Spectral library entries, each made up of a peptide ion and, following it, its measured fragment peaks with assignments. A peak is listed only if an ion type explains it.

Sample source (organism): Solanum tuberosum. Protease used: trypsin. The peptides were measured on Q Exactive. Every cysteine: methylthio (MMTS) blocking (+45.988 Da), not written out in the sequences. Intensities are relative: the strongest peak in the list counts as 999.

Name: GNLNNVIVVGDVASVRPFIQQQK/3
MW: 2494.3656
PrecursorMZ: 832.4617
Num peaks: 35
120.08 190 imm F
147.11 282 y1+
172.07 900 b2+
214.12 205 int. NV
228.14 310 int. NL
267.15 102 b3-H2O+
275.17 153 y2+
285.16 244 b3+
342.18 216 int. NLN
371.19 168 int. VVGD
382.17 114 b4-NH3+
386.20 129 y3-NH3+
396.22 112 y6++
441.25 167 int. LNNV
496.21 404 b5-NH3+
514.26 125 y4-NH3+
531.29 132 y4+
595.28 383 b6-NH3+
612.31 174 b6+
700.90 301 y12++
708.37 91 b7-NH3+
786.93 481 y14++
836.46 653 y15++
886.00 785 y16++
888.49 182 y7+
942.54 999 y17++
992.07 150 y18++
1044.59 159 y8+
1049.10 83 y19++
1106.12 77 y20++
1230.70 147 y10+
1301.73 189 y11+
1400.80 85 y12+
1572.85 196 y14+
1671.91 101 y15+
P(correct): 0.99

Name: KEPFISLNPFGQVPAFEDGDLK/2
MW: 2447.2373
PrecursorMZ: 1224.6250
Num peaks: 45
120.08 266 imm F
129.10 433 y1-H2O+
147.11 221 y1+
201.12 230 int. IS
217.13 364 int. PF-CO
228.13 43 int. LN
229.12 99 int. DL
240.13 167 b2-H2O+
245.13 783 int. PF
258.14 213 b2+
260.20 430 y2+
277.12 50 int. FE
316.17 69 int. PAF
358.21 395 int. PFI
430.21 148 int. PFGQ
432.25 362 y4+
445.25 201 int. PFIS
487.26 42 int. EPFI
502.27 104 b4+
547.27 234 y5+
558.33 102 int. PFISL
560.23 130 int. PAFED
587.36 70 a5+
598.33 51 b5-NH3+
615.35 222 b5+
658.30 46 y6-H2O+
672.37 158 int. PFISLN
676.31 153 y6+
702.38 73 b6+
797.46 66 b7-H2O+
815.47 135 b7+
823.38 152 y7+
912.48 96 b8-NH3+
929.51 221 b8+
973.46 98 y9-H2O+
991.47 999 y9+
1090.54 141 y10+
1096.06 48 y20++
1275.62 107 y12+
1358.72 42 b12+
1457.78 109 b13+
1519.74 304 y14+
1633.79 79 y15+
1746.88 41 y16+
1833.90 61 y17+
P(correct): 0.99

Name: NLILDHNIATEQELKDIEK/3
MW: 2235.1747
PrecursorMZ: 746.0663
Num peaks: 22
102.06 155 imm E
110.07 345 imm H
129.10 714 y1-H2O+
200.14 999 a2+
228.13 562 b2+
276.15 91 y2+
341.22 262 b3+
366.18 55 int. LDH
389.24 105 y3+
480.22 143 int. LDHN
486.26 70 y4-H2O+
504.27 133 y4+
632.36 107 y5+
706.39 94 b6+
820.43 103 b7+
834.44 80 y14++
874.49 81 y7+
933.52 67 b8+
948.49 99 y16++
985.52 61 y8-NH3+
1232.64 95 y10+
1303.67 90 y11+
P(correct): 0.99

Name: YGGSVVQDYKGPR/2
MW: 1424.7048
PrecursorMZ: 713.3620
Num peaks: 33
136.08 903 imm Y
145.06 46 int. GS
175.12 140 y1+
193.10 78 a2+
202.08 87 int. GGS
221.09 261 b2+
228.14 52 int. VQ
255.14 119 y2-NH3+
272.17 97 y2+
301.15 158 int. GGSV
329.19 339 y3+
337.15 99 a4+
347.14 319 b4-H2O+
365.15 178 b4+
436.22 207 a5+
440.26 63 y4-NH3+
446.20 196 b5-H2O+
457.29 130 y4+
464.22 99 b5+
481.76 59 y8++
545.27 42 b6-H2O+
603.32 64 y11++
620.35 486 y5+
631.83 62 y12++
735.38 391 y6+
845.43 48 y7-H2O+
863.44 894 y7+
945.48 79 y8-NH3+
962.51 999 y8+
1061.57 226 y9+
1148.61 72 y10+
1205.63 98 y11+
1262.65 126 y12+
P(correct): 0.99